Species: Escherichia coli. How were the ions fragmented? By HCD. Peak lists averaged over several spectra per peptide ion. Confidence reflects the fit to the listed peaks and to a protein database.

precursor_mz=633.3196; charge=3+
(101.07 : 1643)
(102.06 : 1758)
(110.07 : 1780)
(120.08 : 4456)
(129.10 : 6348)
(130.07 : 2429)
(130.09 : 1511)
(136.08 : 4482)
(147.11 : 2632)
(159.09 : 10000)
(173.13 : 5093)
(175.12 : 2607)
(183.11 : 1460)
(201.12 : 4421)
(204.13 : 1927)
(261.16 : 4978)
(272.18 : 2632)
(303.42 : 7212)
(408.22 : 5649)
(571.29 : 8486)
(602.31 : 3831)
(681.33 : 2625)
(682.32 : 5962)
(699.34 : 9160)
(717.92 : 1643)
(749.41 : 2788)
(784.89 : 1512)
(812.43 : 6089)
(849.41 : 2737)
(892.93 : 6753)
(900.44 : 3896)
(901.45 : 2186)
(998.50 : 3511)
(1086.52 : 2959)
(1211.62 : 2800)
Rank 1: LSENDKGGVWIQYFGGK
Probability: 0.99
Runners-up: -
PTMs: none | Cleavages seen: 12 of 16 | Order taken from the database: N4-K6, G7-V9
Peak assignments:
147.11: y1
204.13: y2
261.16: y3
408.22: y4
571.29: y5
699.34: y6
812.43: y7
998.50: y8
1211.62: y11
784.89: y14^2
849.41: y15^2
892.93: y16^2
201.12: b2
900.44: b9
1086.52: b10
129.10: y1-H2O
130.09: y1-NH3
682.32: y6-NH3
183.11: b2-H2O
173.13: a2
101.07: immonium Q
102.06: immonium E
120.08: immonium F
136.08: immonium Y
159.09: immonium W
901.45: b9 iso1